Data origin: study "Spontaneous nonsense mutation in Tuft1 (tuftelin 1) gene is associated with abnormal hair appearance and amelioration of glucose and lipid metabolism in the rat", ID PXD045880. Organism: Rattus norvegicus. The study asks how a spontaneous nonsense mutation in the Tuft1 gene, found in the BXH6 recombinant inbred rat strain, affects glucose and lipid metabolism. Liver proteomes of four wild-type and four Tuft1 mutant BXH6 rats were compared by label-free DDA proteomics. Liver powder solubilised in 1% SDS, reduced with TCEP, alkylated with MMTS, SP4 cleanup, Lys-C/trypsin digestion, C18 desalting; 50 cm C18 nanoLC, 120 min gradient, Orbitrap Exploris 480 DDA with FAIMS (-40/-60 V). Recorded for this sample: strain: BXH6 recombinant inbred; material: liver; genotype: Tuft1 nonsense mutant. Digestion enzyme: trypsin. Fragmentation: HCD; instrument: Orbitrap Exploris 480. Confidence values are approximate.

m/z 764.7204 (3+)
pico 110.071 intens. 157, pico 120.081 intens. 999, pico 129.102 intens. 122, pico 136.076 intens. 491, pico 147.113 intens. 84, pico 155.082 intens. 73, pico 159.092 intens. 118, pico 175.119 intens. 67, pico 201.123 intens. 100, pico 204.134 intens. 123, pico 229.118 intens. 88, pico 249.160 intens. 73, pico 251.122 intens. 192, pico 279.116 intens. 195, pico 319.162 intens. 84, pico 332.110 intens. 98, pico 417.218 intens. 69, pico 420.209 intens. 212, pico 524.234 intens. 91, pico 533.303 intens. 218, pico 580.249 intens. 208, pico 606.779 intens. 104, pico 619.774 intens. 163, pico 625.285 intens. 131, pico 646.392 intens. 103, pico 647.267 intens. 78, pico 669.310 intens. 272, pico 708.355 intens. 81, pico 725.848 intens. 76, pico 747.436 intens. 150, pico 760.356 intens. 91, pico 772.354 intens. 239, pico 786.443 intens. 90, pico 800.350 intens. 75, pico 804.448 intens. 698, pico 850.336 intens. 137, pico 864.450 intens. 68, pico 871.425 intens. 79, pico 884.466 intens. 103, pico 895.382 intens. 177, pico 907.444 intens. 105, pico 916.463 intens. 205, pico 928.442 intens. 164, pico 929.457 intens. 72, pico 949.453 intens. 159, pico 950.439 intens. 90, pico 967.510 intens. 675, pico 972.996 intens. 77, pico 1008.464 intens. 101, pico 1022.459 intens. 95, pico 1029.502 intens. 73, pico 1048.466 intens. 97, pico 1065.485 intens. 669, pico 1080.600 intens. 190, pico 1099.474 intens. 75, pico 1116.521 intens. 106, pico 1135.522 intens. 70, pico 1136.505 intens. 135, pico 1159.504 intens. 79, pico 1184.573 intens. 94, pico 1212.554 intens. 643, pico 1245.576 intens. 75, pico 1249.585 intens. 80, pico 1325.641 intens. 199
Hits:
* ISHPESEDLGFLYGTILTDGK, 0.99
Error: +3.2 ppm
Share of listed intensity explained: 56%
Bond coverage: 12 of 20
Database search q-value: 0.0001
Protein match: trans-L-3-hydroxyproline dehydratase (L3hypdh, A6HC29)
Position in protein: 229-249
Organism: Rattus norvegicus
Residues whose order the peaks leave open: I1-S2, H3-P4, E5-D8, G14-L17
Assigned peaks:
pico 110.071 intens. 157 (imm(H)), pico 120.081 intens. 999 (imm(F)), pico 129.102 intens. 122 (y1-H2O), pico 136.076 intens. 491 (imm(Y)), pico 147.113 intens. 84 (y1), pico 155.082 intens. 73 (?), pico 159.092 intens. 118 (?), pico 175.119 intens. 67 (?), pico 201.123 intens. 100 (b2), pico 204.134 intens. 123 (y2), pico 229.118 intens. 88 (internal DL), pico 249.160 intens. 73 (?), pico 251.122 intens. 192 (?), pico 279.116 intens. 195 (?), pico 319.162 intens. 84 (y3), pico 332.110 intens. 98 (internal SED), pico 417.218 intens. 69 (?), pico 420.209 intens. 212 (y4), pico 524.234 intens. 91 (?), pico 533.303 intens. 218 (?), pico 580.249 intens. 208 (?), pico 606.779 intens. 104 (b11++), pico 619.774 intens. 163 (?), pico 625.285 intens. 131 (?), pico 646.392 intens. 103 (?), pico 647.267 intens. 78 (?), pico 669.310 intens. 272 (?), pico 708.355 intens. 81 (?), pico 725.848 intens. 76 (?), pico 747.436 intens. 150 (?), pico 760.356 intens. 91 (?), pico 772.354 intens. 239 (?), pico 786.443 intens. 90 (y8-H2O), pico 800.350 intens. 75 (?), pico 804.448 intens. 698 (y8), pico 850.336 intens. 137 (?), pico 864.450 intens. 68 (?), pico 871.425 intens. 79 (b16-H2O++), pico 884.466 intens. 103 (?), pico 895.382 intens. 177 (b8), pico 907.444 intens. 105 (?), pico 916.463 intens. 205 (?), pico 928.442 intens. 164 (?), pico 929.457 intens. 72 (y17++), pico 949.453 intens. 159 (?), pico 950.439 intens. 90 (?), pico 967.510 intens. 675 (y9), pico 972.996 intens. 77 (?), pico 1008.464 intens. 101 (b9), pico 1022.459 intens. 95 (?), pico 1029.502 intens. 73 (?), pico 1048.466 intens. 97 (?), pico 1065.485 intens. 669 (b10), pico 1080.600 intens. 190 (y10), pico 1099.474 intens. 75 (?), pico 1116.521 intens. 106 (?), pico 1135.522 intens. 70 (?), pico 1136.505 intens. 135 (?), pico 1159.504 intens. 79 (?), pico 1184.573 intens. 94 (?), pico 1212.554 intens. 643 (b11), pico 1245.576 intens. 75 (?), pico 1249.585 intens. 80 (?), pico 1325.641 intens. 199 (b12)